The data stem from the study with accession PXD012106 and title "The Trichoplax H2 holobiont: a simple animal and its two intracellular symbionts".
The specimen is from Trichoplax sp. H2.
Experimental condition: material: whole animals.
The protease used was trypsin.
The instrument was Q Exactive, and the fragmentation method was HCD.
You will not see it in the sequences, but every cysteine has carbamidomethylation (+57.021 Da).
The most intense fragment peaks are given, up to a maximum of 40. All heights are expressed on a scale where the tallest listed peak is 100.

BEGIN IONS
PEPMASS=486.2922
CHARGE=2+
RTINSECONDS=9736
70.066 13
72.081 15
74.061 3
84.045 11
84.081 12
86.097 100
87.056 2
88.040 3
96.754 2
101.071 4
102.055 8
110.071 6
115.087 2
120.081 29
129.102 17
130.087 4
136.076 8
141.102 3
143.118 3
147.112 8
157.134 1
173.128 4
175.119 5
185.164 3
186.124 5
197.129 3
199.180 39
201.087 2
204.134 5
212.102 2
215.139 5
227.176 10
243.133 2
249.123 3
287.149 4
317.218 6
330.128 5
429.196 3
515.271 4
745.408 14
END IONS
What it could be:
- LIAEEVLGK | 99%
Mods: none | Formula: C44H78N10O14 | Theoretical neutral mass: 970.5699 Da | Precursor error: -0.1 ppm | Bonds covered: 4 of 8 | From protein: Small ribosomal subunit protein eS1 (TRIADDRAFT_36460, B3S6Y0)
Ions assigned: {"y1": 147.112, "y2": 204.134, "y3": 317.218, "y7": 745.408, "b2": 227.176, "y1-18": 129.102, "y1-17": 130.087, "y2-18": 186.124, "a2": 199.180, "int. AE": 201.087, "int. AEE": 330.128, "int. AEEV": 429.196, "immonium V": 72.081, "immonium E-18": 84.045, "immonium K-17": 84.081, "immonium L/I": 86.097, "immonium E": 102.055}